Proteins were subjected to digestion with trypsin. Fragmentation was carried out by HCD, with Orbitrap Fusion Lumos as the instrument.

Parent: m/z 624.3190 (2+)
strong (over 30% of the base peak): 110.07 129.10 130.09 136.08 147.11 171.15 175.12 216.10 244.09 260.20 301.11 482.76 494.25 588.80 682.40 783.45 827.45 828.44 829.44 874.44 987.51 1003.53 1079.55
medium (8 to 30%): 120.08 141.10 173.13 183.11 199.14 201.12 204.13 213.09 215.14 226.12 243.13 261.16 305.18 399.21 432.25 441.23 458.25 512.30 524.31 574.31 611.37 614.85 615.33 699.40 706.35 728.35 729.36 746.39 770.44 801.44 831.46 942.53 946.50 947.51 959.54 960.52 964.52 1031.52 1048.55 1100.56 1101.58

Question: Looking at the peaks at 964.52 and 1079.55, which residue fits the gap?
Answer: The residue mass of aspartate (D) is 115.03, which matches the gap of 115.03.

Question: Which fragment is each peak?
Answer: H immonium = 110.07, a(2)+ = 141.10, y(1)+ = 175.12, y(3)-NH3+ = 441.23, y(3)+ = 458.25, y(8)++ = 482.76, y(10)++ = 588.80, y(5)+ = 699.40, y(6)+ = 770.44, y(7)+ = 827.45, y(8)+ = 964.52, y(9)+ = 1079.55

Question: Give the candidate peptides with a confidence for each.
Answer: {"APDHGALQPWR": "99%"}

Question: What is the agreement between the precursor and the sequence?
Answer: The m/z should be 624.3176 in theory, so the error is +2.2 ppm.